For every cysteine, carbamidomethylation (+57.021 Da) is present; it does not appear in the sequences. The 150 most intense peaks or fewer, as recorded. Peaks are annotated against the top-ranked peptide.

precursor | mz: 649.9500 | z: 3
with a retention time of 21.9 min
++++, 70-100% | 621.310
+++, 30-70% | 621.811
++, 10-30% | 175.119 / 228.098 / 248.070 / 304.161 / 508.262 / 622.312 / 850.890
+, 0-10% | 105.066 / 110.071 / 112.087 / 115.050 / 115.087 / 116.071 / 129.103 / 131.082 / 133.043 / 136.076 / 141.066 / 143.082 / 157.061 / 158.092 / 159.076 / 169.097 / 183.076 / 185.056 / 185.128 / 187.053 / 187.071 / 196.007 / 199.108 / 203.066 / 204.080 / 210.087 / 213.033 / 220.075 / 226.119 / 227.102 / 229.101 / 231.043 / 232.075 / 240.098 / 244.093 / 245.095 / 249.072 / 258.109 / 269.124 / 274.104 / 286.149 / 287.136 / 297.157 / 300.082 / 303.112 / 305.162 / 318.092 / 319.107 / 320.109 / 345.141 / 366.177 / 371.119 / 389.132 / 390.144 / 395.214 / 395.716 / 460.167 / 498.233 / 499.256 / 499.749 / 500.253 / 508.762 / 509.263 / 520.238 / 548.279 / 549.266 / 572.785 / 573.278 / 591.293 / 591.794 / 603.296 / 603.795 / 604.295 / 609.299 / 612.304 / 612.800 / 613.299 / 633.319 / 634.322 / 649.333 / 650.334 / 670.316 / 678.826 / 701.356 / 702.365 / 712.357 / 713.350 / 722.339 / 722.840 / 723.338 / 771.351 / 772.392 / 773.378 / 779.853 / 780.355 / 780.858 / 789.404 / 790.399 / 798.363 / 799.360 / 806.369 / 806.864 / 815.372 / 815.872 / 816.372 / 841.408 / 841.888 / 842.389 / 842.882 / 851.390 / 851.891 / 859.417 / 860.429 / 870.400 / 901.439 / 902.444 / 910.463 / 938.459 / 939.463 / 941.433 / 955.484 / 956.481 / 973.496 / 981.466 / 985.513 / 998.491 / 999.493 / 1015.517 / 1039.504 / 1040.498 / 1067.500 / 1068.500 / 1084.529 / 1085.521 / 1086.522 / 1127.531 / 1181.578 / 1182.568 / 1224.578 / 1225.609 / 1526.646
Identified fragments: [(112.087, "immonium R-NH3"), (115.087, "int(AA-CO)"), (133.043, "immonium C(cam)"), (143.082, "int(AA)"), (158.092, "y1-NH3"), (159.076, "int(AD-CO)"), (175.119, "y1"), (185.056, "int(DS-H2O)"), (187.071, "int(AD)"), (199.108, "int(PE-CO)"), (203.066, "int(DS)"), (204.080, "int(CA-CO)"), (220.075, "a2"), (227.102, "int(PE)"), (232.075, "int(CA)"), (248.070, "b2"), (249.072, "b2 isotope"), (258.109, "int(AAD)"), (274.104, "int(ADS)"), (286.149, "y2-H2O"), (287.136, "y2-NH3"), (300.082, "int(DSD-H2O)"), (303.112, "int(CAA)"), (304.161, "y2"), (305.162, "y2 isotope"), (318.092, "int(DSD)"), (319.107, "b3"), (320.109, "b3 isotope"), (345.141, "int(AADS)"), (389.132, "int(ADSD)"), (390.144, "b4"), (395.214, "y6++"), (395.716, "y6++ isotope"), (499.256, "y8-H2O++"), (499.749, "y8-NH3++"), (500.253, "y8-NH3++ isotope"), (508.262, "y8++"), (508.762, "y8++ isotope"), (509.263, "y8++ 2nd isotope"), (520.238, "y4"), (572.785, "y9++"), (609.299, "int(PEPER)"), (612.304, "y10-H2O++"), (612.800, "y10-NH3++"), (613.299, "y10-NH3++ isotope"), (621.310, "y10++"), (621.811, "y10++ isotope"), (622.312, "y10++ 2nd isotope"), (633.319, "y5"), (634.322, "y5 isotope"), (670.316, "y11-NH3++"), (678.826, "y11++"), (722.339, "y12++"), (722.840, "y12++ isotope"), (723.338, "y12++ 2nd isotope"), (772.392, "y6-NH3"), (779.853, "y13++"), (780.355, "y13++ isotope"), (780.858, "y13++ 2nd isotope"), (806.369, "y14-H2O++"), (806.864, "y14-NH3++"), (815.372, "y14++"), (815.872, "y14++ isotope"), (816.372, "y14++ 2nd isotope"), (841.888, "y15-H2O++"), (842.389, "y15-H2O++ isotope"), (850.890, "y15++"), (851.390, "y15++ isotope"), (851.891, "y15++ 2nd isotope"), (901.439, "y7-NH3"), (902.444, "y7-NH3 isotope"), (998.491, "y8-NH3"), (999.493, "y8-NH3 isotope"), (1015.517, "y8"), (1127.531, "y9-NH3"), (1224.578, "y10-NH3")]
Best hit: SCAADSDPEPERLSEER
Conf.: near certain, 99%
Calculated monoisotopic mass: 1946.8276 Da; Mass error: +0.3 ppm; Share of listed intensity explained: 79%; Backbone bonds with an ion: 13 of 16; Order not shown by the fragments: S1-C2, P10-E11, S14-E15

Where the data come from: Sample details: run type: standard. For these spectra the fragmentation method was HCD. These are synthetic peptides, not a digest.